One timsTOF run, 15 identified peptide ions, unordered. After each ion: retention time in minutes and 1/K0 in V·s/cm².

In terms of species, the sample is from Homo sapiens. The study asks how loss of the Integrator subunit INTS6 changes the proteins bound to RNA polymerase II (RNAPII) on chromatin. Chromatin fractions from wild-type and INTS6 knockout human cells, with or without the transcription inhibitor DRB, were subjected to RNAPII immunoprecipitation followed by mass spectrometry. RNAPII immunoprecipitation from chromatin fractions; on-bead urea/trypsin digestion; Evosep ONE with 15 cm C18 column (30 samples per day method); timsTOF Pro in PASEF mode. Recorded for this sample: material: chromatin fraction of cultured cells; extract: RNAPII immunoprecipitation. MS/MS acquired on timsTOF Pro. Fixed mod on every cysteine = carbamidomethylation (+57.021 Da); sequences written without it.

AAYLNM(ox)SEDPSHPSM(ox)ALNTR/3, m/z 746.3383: 16.2 min, 1/K0 0.885
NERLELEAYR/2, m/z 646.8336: 17.5 min, 1/K0 0.920
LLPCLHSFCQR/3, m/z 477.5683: 23.6 min, 1/K0 0.741
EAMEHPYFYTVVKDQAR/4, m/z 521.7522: 22.2 min, 1/K0 0.837
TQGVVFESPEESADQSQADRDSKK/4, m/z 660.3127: 15.3 min, 1/K0 0.848
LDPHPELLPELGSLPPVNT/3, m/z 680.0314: 40.7 min, 1/K0 0.847
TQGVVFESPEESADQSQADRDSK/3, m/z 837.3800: 17.5 min, 1/K0 1.015
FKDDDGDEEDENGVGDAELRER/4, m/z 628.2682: 14.4 min, 1/K0 0.855
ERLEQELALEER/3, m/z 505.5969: 20.6 min, 1/K0 0.780
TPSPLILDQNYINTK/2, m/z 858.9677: 30.2 min, 1/K0 1.091
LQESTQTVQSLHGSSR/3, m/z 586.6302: 11.7 min, 1/K0 0.843
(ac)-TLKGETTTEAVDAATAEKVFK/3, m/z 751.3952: 27.1 min, 1/K0 1.011
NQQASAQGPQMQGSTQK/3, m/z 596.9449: 8.1 min, 1/K0 0.795
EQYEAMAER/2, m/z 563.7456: 12.4 min, 1/K0 0.855
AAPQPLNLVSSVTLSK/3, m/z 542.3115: 34.0 min, 1/K0 0.843